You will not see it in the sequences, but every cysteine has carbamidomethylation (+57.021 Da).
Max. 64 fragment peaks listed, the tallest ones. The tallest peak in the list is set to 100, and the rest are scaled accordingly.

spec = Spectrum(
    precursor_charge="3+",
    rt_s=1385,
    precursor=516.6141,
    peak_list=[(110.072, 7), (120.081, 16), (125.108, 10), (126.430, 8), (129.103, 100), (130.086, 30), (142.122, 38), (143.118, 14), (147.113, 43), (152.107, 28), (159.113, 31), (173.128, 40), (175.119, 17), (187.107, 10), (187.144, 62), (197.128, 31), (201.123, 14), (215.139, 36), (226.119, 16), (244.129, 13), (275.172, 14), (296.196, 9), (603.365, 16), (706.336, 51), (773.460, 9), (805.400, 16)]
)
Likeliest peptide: LTVSVDKVSGSAEQK (probable, 90%)
Mods: none
Theoretical neutral mass: 1546.8203 Da
Mass error: +0.1 ppm
Cleavages seen: 5 of 14
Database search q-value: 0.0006
Observed mass: 1546.820 Da
Residues whose order the peaks leave open: L1-T2, V3-K7, S9-E13
Interpreted peaks: y1-H2O at 129.103, a2 at 187.144, y7 at 706.336, y1 at 147.113, int. TV-CO at 173.128, b2 at 215.139, int. VS-CO at 159.113, b2-H2O at 197.128, y1-NH3 at 130.086, y8 at 805.400, y2 at 275.172, int. TV at 201.123, int. DK at 244.129, int. VS at 187.107, b3-H2O at 296.196

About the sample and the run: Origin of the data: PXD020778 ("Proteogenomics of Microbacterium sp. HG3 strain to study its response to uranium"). Source organism: Microbacterium sp. Protein digestion was performed with trypsin. Spectrometer: Q Exactive HF.